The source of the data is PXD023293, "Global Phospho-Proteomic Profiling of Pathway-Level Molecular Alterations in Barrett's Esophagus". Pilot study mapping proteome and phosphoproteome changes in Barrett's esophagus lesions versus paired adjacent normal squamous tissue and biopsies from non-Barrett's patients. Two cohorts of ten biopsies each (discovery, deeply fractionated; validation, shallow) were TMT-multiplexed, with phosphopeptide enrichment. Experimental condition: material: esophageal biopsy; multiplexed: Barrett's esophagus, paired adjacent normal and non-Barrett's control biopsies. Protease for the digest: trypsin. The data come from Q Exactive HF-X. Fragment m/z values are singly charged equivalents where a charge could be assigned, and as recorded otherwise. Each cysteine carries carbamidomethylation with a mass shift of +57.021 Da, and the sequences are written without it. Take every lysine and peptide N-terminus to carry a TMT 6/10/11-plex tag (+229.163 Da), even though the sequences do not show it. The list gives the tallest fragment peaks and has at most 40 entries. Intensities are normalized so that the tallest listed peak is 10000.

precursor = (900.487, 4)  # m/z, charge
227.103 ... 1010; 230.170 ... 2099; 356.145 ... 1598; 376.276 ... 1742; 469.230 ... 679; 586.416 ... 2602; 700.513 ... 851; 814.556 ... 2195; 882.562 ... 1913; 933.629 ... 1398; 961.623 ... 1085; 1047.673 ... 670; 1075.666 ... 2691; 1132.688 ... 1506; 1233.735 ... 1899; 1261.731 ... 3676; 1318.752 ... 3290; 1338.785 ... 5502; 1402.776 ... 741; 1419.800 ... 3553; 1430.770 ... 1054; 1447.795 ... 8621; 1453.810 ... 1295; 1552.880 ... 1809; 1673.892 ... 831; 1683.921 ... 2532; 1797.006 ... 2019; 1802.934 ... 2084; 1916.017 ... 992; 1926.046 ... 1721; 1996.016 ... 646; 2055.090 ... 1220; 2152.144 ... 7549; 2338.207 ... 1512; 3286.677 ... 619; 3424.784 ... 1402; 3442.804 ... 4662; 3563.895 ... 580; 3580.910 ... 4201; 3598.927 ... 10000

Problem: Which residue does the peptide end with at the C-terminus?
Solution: Lysine, K.

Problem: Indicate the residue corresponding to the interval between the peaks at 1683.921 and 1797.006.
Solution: Between the peaks lies a gap of 113.085, matching leucine or isoleucine (L/I), for which the residue mass is 113.084.

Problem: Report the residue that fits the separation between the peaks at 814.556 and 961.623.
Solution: Difference 147.067, in line with phenylalanine (F) (residue mass 147.068).

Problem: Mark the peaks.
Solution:
- 376.276: y1
- 586.416: y3
- 882.562: y6
- 1338.785: y9
- 1453.810: y10
- 1552.880: y11
- 1683.921: y12
- 1797.006: y13
- 1926.046: y14
- 2055.090: y15
- 2152.144: y16
- 2338.207: y18
- 700.513: b2
- 814.556: b3
- 961.623: b4
- 1075.666: b5
- 1132.688: b6
- 1261.731: b7
- 1318.752: b8
- 1447.795: b9
- 1673.892: b11
- 1802.934: b12
- 1916.017: b13
- 1430.770: b9-NH3
- 933.629: a4
- 1047.673: a5
- 1233.735: a7
- 1419.800: a9
- 3598.927: parent
- 227.103: int. EP
- 356.145: int. EPE
- 469.230: int. PEEL
- 230.170: intact tag

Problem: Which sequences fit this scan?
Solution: KLNFNGEGEPEELMVDNWRPAQPLK
How sure: 0.99
Could also be: none in contention

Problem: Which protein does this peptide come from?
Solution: Carbonic anhydrase 2 (CA2, P00918), residues 227 to 251.

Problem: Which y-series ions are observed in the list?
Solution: y1, y3, y6, y9, y10, y11, y12, y13, y14, y15, y16 and y18.

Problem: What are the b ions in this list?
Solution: b2, b3, b4, b5, b6, b7, b8, b9, b11, b12 and b13.